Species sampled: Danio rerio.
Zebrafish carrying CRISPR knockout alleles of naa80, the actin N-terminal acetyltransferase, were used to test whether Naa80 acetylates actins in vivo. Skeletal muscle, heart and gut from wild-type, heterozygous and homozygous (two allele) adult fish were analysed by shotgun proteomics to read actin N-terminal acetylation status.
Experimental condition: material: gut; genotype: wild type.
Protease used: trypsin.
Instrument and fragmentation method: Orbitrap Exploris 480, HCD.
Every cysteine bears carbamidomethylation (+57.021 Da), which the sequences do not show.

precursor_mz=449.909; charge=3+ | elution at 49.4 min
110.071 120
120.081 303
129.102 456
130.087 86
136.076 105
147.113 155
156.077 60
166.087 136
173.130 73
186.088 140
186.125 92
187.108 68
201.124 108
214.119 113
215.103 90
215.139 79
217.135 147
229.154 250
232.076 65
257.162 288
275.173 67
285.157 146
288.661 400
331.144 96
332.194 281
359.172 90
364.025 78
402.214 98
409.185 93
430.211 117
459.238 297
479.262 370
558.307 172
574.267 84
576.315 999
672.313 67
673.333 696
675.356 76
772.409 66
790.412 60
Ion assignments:
120.081 → imm F
129.102 → y1-H2O+
130.087 → y1-NH3+
147.113 → y1+
186.088 → int GGA
187.108 → int VD-CO
201.124 → y2-NH3+
215.103 → int VD
232.076 → int CA
257.162 → y3-H2O+
275.173 → y3+
288.661 → y6++
331.144 → int CAV
332.194 → y4+
359.172 → int PFGG
430.211 → int CAVV
459.238 → b4+
479.262 → y5+
558.307 → b5+
576.315 → y6+
673.333 → b6+
772.409 → b7+
790.412 → y8+
Plausible peptides: {"KCAVVDVPFGGAK": "99%"}
Modifications: only the fixed ones
Calculated mass: 1346.7017 Da
Intensity explained: 75%
Cleavages seen: 8 of 12
Specificity: one end was not made by the enzyme